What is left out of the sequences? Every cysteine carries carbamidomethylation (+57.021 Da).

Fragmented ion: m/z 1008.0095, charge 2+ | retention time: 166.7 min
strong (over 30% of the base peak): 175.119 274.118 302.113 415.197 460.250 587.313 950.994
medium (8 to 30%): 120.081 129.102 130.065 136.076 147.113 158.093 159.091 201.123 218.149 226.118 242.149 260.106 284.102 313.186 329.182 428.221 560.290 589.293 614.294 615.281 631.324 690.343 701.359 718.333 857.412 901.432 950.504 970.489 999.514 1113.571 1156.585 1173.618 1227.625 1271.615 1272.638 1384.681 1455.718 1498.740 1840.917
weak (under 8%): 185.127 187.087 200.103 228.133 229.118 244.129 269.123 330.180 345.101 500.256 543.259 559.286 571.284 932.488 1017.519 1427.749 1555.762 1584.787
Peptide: DWLQAIDSVIREEGVER
P(correct): 99%
Other possibilities: none in contention
Modifications: none
Molecular formula: C87H139N25O30
Calculated mass: 2014.0120 Da
Precursor mass error: -3.7 ppm
Cleavages seen: 10 of 16
Protein match: Pyruvate dehydrogenase E1 component (aceE, B4F0Y8)
Protein positions: 16-32
Order not shown by the fragments: I6-D7, S8-R11, G14-E16
Fragment matches:
- 158.093: y1-NH3
- 159.091: imm W
- 175.119: y1
- 185.127: internal-AI
- 200.103: internal-QA
- 201.123: internal-ID-CO
- 229.118: internal-ID
- 242.149: internal-LQ
- 274.118: a2
- 284.102: b2-H2O
- 302.113: b2
- 313.186: internal-LQA
- 415.197: b3
- 460.250: y4
- 543.259: b4
- 571.284: y5-H2O
- 587.313: y10^2
- 589.293: y5
- 614.294: b5
- 701.359: y12^2
- 718.333: y6
- 857.412: y7-NH3
- 950.504: y16^2
- 970.489: y8-NH3
- 1156.585: y10-NH3
- 1173.618: y10
- 1271.615: y11-NH3
- 1555.762: b13
- 1840.917: b16

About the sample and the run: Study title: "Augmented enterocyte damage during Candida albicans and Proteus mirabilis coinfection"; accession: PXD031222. Organisms in this study: Candida albicans and Proteus mirabilis HI4320. Sample details: strain: HI4320; medium: KBM cell culture medium; treatment: none (unconditioned medium); time: 5 h. Protease used: trypsin. For these measurements the instrument was Q Exactive HF.